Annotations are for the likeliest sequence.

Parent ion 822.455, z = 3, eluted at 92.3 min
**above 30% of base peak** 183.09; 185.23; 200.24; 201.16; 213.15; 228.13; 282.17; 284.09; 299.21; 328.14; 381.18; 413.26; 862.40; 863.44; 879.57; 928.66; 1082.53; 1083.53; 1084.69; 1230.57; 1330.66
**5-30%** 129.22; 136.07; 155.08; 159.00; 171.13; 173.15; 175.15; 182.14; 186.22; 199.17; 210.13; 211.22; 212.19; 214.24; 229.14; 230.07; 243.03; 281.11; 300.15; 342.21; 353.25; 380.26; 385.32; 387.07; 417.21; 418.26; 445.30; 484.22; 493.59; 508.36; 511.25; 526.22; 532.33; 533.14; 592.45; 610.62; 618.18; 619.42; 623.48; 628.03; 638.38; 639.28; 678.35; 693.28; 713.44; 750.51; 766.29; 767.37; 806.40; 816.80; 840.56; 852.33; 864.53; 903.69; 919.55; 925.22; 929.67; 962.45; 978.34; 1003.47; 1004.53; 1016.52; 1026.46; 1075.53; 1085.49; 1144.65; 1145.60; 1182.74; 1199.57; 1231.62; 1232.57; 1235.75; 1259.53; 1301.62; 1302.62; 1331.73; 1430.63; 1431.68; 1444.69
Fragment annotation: y16++ = 928.66, a2 = 200.24, b3-NH3 = 282.17, b4-NH3 = 381.18, b2 = 228.13, y11 = 1330.66, b3 = 299.21, y7 = 879.57, b3-H2O = 281.11, y9 = 1144.65, y1 = 175.15, y8 = 1016.52, y10 = 1259.53, b4-H2O = 380.26, y17++ = 978.34, y9 isotope = 1145.60, y5 = 638.38, y11 isotope = 1331.73, b2-NH3 = 211.22, y6 = 766.29, b2-H2O = 210.13, b6-H2O = 592.45, p-H2O+++ = 816.80, b5 = 511.25, y6 isotope = 767.37
Possible peptides:
#1 QVAVLVPTTLLADQHLQTFTNR 0.99
PTMs: none
Elemental formula: C110H181N31O33
Theoretical neutral mass: 2464.3438 Da
Matched intensity: 31%
Cleavages seen: 12 of 21
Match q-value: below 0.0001

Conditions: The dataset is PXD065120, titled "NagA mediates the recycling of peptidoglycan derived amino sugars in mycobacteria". Sample: Mycolicibacterium smegmatis. Recorded for this sample: material: whole cells; medium: Middlebrook 7H9; time: mid-exponential phase (OD600 0.8); genotype: wild type. The protein sample was treated with trypsin for digestion. Spectrometer: Orbitrap Fusion. Fragment tolerance: 0.5 m/z.